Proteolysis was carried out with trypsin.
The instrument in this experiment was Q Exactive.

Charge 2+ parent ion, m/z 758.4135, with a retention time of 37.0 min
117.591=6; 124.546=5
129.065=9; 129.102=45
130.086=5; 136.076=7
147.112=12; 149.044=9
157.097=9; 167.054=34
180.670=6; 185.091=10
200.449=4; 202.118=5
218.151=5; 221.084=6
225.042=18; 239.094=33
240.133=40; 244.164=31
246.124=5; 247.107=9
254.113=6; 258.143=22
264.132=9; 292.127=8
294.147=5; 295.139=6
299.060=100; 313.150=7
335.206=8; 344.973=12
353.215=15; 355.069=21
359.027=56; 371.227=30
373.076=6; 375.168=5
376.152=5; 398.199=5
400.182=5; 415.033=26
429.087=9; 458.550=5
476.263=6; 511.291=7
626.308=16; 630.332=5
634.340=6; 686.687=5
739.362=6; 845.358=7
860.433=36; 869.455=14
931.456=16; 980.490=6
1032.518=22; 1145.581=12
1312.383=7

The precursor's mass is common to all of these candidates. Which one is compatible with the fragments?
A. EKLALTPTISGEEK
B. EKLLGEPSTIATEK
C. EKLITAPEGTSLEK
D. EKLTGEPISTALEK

EKLITAPEGTSLEK, choice C. Matched b and y ions per candidate: 4 for A, 4 for B, 7 for C and 3 for D.

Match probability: 0.99
Annotated peaks:
| m/z | ion |
|---|---|
| 129.10 | y1-18 |
| 130.09 | y1-17 |
| 147.11 | y1 |
| 240.13 | b2-18 |
| 258.14 | b2 |
| 353.22 | b3-18 |
| 371.23 | b3 |
| 476.26 | y4 |
| 634.34 | y6 |
| 860.43 | y8 |
| 1032.52 | y10 |